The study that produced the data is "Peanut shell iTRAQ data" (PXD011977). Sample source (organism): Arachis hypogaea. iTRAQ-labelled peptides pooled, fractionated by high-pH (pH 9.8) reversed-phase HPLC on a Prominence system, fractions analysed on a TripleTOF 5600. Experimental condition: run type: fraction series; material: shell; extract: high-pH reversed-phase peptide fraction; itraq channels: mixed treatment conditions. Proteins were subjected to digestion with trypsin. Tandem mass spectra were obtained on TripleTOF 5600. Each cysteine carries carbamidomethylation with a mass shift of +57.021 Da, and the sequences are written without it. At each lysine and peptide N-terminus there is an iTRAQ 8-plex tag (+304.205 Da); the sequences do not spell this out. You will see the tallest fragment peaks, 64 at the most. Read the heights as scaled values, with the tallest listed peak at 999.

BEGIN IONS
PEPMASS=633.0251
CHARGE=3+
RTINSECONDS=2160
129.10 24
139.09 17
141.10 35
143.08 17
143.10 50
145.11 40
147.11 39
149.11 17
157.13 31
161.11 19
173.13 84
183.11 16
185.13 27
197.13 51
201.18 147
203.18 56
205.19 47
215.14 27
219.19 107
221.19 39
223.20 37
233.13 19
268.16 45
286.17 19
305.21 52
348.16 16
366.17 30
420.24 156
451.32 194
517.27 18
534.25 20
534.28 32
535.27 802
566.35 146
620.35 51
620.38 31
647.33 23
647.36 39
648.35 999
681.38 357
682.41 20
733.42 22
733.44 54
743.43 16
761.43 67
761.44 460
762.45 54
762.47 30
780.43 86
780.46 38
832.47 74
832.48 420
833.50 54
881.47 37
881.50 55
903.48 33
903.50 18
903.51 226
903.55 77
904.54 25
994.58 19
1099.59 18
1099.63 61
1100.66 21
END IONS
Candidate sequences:
  DDLIAALTVN(+0.98)DK (confidence 99%)
Molecular formula: C69[13C]14H141N19[15N]2O28 | Share of listed intensity explained: 61% | Cleavages seen: 11 of 11 | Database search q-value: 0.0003 | Residues the ladder does not order: none
Explained peaks: [(451.32, "y1"), (566.35, "y2"), (681.38, "y3"), (780.43, "y4"), (881.50, "y5"), (994.58, "y6"), (420.24, "b1"), (535.27, "b2"), (648.35, "b3"), (761.43, "b4"), (832.47, "b5"), (903.51, "b6"), (517.27, "b2-H2O"), (743.43, "b4-H2O"), (1099.63, "b8-H2O"), (620.35, "a3"), (733.44, "a4"), (143.08, "int(AA)"), (185.13, "int(IA)"), (197.13, "int(LT-H2O)"), (215.14, "int(LT)"), (268.16, "int(ALT-H2O)"), (286.17, "int(ALT)"), (305.21, "tag ion")]